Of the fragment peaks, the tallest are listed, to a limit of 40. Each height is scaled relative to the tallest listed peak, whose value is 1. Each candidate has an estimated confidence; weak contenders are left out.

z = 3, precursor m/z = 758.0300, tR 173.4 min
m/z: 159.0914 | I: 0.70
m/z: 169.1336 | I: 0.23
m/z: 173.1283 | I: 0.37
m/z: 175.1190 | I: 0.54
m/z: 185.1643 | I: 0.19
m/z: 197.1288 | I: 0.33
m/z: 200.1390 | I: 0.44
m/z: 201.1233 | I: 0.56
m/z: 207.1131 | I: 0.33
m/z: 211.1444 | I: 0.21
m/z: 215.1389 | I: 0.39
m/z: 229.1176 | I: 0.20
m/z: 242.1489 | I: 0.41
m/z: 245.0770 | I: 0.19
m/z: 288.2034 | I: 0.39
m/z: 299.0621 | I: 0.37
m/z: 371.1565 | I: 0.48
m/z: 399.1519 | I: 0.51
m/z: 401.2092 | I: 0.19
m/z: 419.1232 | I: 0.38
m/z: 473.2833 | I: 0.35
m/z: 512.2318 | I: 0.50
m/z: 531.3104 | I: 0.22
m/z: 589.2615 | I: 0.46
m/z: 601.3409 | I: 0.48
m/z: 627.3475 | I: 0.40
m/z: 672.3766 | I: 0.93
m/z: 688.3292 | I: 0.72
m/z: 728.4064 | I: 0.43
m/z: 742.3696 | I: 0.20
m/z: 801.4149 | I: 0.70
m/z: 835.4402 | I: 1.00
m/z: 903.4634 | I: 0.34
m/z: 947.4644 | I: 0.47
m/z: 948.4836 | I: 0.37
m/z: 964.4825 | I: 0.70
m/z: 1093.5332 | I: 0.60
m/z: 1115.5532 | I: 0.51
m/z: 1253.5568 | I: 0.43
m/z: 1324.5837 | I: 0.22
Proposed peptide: PTGDAFVLFAC(+57.02)EEYAQNALR
Probability correct: 99%
Mods: carbamidomethylation on C11 | Elemental formula: C101H150N26O32S | Calculated monoisotopic mass: 2271.0630 Da | Error: +2.3 ppm | Intensity explained: 53% | Cleavages seen: 14 of 19 | Protein: Epithelial splicing regulatory protein 1 (ESRP1, Q6NXG1) | Location: 369-388 | Neutral mass: 2271.068 Da | Order not fixed by the main ion series: P1-D4, A5-F6, N17-A18
Matched peaks:
175.1190: y1
288.2034: y2
371.1565: b4
419.1232: int C(+57.02)EE
473.2833: y4
589.2615: b6
601.3409: y5
672.3766: y6
688.3292: b7
801.4149: b8
835.4402: y7
947.4644: y8-NH3
948.4836: b9
964.4825: y8
1093.5332: y9
1253.5568: y10
1324.5837: y11

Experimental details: The sample is from Homo sapiens. Experimental condition: material: cultured cells; medium: RPMI 1640 with 10% fetal calf serum. Proteins were cut into peptides with trypsin. Fragmentation by HCD.